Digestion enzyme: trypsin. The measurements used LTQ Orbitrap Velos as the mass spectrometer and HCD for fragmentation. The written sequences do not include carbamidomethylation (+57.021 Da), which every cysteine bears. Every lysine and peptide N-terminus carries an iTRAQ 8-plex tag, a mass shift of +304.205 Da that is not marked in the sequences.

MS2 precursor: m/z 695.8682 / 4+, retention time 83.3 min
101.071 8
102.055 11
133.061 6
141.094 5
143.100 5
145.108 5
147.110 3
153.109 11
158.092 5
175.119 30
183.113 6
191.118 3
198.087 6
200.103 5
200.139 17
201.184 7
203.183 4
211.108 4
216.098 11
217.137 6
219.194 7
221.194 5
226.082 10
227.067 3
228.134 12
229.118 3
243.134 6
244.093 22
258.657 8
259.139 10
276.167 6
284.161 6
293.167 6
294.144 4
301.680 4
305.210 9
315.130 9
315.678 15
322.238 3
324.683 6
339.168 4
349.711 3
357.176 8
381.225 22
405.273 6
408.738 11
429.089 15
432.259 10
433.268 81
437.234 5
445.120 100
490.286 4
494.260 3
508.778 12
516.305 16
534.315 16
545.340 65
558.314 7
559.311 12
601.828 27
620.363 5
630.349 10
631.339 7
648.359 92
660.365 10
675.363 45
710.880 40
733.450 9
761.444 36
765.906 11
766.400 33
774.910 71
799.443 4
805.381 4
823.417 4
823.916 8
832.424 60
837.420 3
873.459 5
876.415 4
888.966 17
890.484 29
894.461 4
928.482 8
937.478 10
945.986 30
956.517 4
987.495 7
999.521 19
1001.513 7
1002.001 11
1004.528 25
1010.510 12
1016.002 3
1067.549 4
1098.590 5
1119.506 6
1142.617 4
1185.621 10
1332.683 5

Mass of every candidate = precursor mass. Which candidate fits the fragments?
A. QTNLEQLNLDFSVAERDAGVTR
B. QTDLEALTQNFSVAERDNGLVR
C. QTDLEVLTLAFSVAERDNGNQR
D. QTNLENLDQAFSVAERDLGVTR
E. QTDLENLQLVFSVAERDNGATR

Answer D: QTNLENLDQAFSVAERDLGVTR.

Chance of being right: 0.99
Interpreted peaks: 101.071 [immonium Q], 102.055 [immonium E], 158.092 [y1-NH3], 175.119 [y1], 198.087 [int(TN-H2O)], 200.103 [int(QA)], 200.139 [int(NL-CO)], 216.098 [int(TN)], 226.082 [int(EN-H2O)], 228.134 [int(NL)], 229.118 [int(LD)], 243.134 [int(LE)], 244.093 [int(EN)], 259.139 [y2-NH3], 276.167 [y2], 305.210 [tag ion], 315.130 [int(DQA)], 339.168 [int(NLE-H2O)], 357.176 [int(NLE)], 405.273 [a1], 408.738 [y7^2], 432.259 [y4], 433.268 [b1], 508.778 [y9^2], 516.305 [b2-H2O], 534.315 [b2], 545.340 [y5], 558.314 [y10^2], 601.828 [y11^2], 620.363 [a3], 630.349 [b3-H2O], 631.339 [b3-NH3], 648.359 [b3], 660.365 [y6], 675.363 [y12^2], 710.880 [y13^2], 733.450 [a4], 761.444 [b4], 765.906 [y14-H2O^2], 766.400 [y14-NH3^2], 774.910 [y14^2], 799.443 [y7-NH3], 823.417 [y15-H2O^2], 823.916 [y15-NH3^2], 832.424 [y15^2], 873.459 [b5-NH3], 888.966 [y16^2], 890.484 [b5], 928.482 [y8-NH3], 937.478 [y17-NH3^2], 945.986 [y17^2], 999.521 [y9-NH3], 1002.001 [y18-NH3^2], 1004.528 [b6], 1010.510 [y18^2], 1098.590 [y10-NH3], 1185.621 [y11-NH3], 1332.683 [y12-NH3]